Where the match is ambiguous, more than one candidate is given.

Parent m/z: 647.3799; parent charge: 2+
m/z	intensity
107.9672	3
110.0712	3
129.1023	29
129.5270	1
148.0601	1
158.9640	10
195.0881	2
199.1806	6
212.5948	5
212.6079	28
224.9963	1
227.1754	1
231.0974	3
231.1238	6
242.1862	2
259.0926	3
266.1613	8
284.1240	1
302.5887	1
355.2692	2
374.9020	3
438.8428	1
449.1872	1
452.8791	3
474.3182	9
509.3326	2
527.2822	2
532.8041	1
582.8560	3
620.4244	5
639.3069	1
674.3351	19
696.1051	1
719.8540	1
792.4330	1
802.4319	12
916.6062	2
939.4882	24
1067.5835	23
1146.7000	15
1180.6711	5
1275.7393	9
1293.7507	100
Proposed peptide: LLKHKPKATEE - almost certain
Elemental formula: C58H100N16O17 | Calculated mass: 1292.7452 Da | Matched intensity: 66% | Organism: Bos taurus | Observed mass: 1292.745 Da
Fragment ions: 110.0712 (Imm-H); 148.0601 (y1); 199.1806 (a2); 227.1754 (b2); 259.0926 (y2-H2O); 355.2692 (b3); 449.1872 (y4); 474.3182 (b4-H2O); 509.3326 (b9 2+); 527.2822 (internal-PKATE); 620.4244 (b5); 674.3351 (y6); 802.4319 (y7); 916.6062 (b8); 939.4882 (y8); 1067.5835 (y9); 1146.7000 (b10); 1180.6711 (y10); 1293.7507 (p)

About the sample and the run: Origin (species): Homo sapiens. Sample details: strain: Sf9 insect cells (expression host); material: purified recombinant Sgk3 protein; extract: GluC digest. Peptides were produced with Glu-C as the protease. The mass spectrometer was Q Exactive. Processing: isotope clusters collapsed and converted to charge 1; other peaks left as measured.